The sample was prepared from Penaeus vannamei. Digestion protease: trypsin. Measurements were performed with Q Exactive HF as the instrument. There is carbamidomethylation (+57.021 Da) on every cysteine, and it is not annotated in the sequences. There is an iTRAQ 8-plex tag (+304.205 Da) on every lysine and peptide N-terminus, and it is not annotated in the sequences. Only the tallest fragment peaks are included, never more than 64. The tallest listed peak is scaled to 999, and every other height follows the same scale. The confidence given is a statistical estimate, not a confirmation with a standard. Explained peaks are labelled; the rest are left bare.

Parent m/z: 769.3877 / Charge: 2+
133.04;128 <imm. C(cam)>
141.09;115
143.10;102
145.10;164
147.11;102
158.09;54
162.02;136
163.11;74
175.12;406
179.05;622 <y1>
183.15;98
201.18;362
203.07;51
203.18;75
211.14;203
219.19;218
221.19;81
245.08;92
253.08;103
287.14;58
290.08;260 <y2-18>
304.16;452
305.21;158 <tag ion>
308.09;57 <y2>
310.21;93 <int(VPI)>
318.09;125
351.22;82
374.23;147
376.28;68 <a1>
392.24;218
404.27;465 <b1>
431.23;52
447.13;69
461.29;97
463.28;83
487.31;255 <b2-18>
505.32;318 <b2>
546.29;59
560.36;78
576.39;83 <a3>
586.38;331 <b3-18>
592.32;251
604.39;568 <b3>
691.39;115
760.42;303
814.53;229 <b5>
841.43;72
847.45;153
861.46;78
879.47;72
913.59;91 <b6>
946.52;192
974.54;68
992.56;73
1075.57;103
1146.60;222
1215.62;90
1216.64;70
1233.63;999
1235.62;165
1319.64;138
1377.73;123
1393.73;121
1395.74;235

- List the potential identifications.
  VTVPIVSDDEC (confidence 99%)